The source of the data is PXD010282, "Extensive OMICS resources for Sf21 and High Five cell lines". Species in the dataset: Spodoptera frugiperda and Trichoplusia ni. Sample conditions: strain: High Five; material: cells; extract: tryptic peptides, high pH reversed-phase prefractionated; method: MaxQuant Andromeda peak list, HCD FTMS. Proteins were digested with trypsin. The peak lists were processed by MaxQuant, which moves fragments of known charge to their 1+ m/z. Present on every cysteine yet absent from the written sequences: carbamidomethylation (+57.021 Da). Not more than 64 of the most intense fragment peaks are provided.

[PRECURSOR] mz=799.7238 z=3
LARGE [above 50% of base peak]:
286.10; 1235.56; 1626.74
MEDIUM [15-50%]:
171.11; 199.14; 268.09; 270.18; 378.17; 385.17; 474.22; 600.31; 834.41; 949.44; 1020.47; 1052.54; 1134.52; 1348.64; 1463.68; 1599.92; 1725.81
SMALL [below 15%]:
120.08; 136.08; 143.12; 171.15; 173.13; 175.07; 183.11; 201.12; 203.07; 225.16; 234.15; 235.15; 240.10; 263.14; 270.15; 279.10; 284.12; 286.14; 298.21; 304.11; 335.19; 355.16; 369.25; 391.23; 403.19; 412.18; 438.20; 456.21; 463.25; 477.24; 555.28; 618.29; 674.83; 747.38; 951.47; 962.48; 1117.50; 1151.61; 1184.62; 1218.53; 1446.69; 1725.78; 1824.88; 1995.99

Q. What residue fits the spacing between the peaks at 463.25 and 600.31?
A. Here the gap is 137.06, a match for histidine (H) with its residue mass of 137.06.

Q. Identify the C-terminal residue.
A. Lysine, K.

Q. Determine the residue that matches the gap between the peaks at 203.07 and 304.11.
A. Between the peaks lies a gap of 101.04, matching threonine (T), for which the residue mass is 101.05.

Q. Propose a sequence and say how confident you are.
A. DSTVAVVVYDITNAN[+0.9840]SFHQTSK
Confidence: confident, 99%
Other possibilities: none in contention

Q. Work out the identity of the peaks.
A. 120.08 is imm F, 136.08 is imm Y, 143.12 is int. VA-CO, 171.11 is int. VA, 171.15 is int. VV-CO, 173.13 is int. TV-CO, 175.07 is a_2, 183.11 is int. TV-H2O, 199.14 is int. VV, 201.12 is int. TV, 203.07 is b_2, 234.15 is y_2, 235.15 is int. VY-CO, 263.14 is int. VY, 270.18 is int. VAV, 279.10 is int. YD, 286.10 is b_3-H2O, 298.21 is int. VVV, 304.11 is b_3, 335.19 is y_3, 369.25 is int. VAVV, 378.17 is int. VYD, 385.17 is b_4-H2O, 403.19 is b_4, 456.21 is b_5-H2O, 463.25 is y_4, 474.22 is b_5, 477.24 is int. VVYD, 555.28 is b_6-H2O, 600.31 is y_5, 618.29 is y_11 2+, 674.83 is y_12 2+, 747.38 is y_6, 834.41 is y_7, 949.44 is y_8, 962.48 is y_17 2+, 1020.47 is y_9, 1117.50 is y_10-NH3, 1134.52 is y_10, 1218.53 is y_11-NH3, 1235.56 is y_11, 1348.64 is y_12, 1463.68 is y_13, 1626.74 is y_14, 1725.81 is y_15, 1824.88 is y_16

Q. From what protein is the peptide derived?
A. Ras-related protein Rab6 isoform X1 (LOC118273726, A0A9R0DVX9, Spodoptera frugiperda), residues 85 to 106; number of other genes with the same peptide: 2.

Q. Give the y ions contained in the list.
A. y2, y3, y4, y5, y6, y7, y8, y9, y10, y11, y12, y13, y14, y15, y16 and y17.

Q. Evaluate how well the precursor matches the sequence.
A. Taking 799.7238 as the calculated m/z, the error equals 0.0 ppm.